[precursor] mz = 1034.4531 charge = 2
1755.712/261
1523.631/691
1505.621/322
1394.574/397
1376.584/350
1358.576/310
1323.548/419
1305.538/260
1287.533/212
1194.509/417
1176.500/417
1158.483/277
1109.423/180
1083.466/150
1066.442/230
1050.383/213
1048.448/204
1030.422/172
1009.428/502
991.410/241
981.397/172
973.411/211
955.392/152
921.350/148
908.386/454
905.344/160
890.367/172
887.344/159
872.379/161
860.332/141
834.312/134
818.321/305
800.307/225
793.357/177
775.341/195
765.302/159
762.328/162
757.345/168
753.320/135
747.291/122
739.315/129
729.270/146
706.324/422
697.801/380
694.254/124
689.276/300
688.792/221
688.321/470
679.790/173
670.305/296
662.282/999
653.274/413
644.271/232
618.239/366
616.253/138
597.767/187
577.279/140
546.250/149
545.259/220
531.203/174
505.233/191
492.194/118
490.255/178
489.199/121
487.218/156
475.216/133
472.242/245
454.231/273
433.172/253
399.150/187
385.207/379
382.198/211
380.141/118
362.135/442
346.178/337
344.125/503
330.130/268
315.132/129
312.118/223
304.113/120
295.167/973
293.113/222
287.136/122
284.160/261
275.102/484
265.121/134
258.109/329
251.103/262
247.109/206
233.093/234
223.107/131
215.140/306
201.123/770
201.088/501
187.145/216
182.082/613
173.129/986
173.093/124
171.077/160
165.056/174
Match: LTSTSSESDTGQEAEYSLY
Est. probability: 0.99
Mods: none; Chemical formula: C86H130N20O39; Calculated monoisotopic mass: 2066.8804 Da; Precursor mass error: +5.4 ppm; Bonds covered: 15 of 18; Organism: Homo sapiens; Observed mass: 2066.892 Da; Stretches of unproven order: L1-T2, S3-S5
Assignments:
y1	182.082
y2	295.167
y3	382.198
y4	545.259
b2	215.140
b5	490.255
b6	577.279
b7	706.324
b8	793.357
b9	908.386
b10	1009.428
b11	1066.442
b12	1194.509
b13	1323.548
b14	1394.574
b15	1523.631
b3-H2O	284.160
b4-H2O	385.207
b5-H2O	472.242
b7-H2O	688.321
b8-H2O	775.341
b9-H2O	890.367
b10-H2O	991.410
b11-H2O	1048.448
b12-H2O	1176.500
b13-H2O	1305.538
b14-H2O	1376.584
b15-H2O	1505.621
b17-H2O	1755.712
a2	187.145
TGQ internal	287.136
SSE internal	304.113
EAE-H2O internal	312.118
GQE internal	315.132
EAE internal	330.130

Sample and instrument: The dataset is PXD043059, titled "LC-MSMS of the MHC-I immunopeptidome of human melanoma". Origin (species): Homo sapiens. The sample: extract: MHC class I immunoprecipitated peptides. No protease step here; the peptides were measured undigested. Spectra from orbitrap.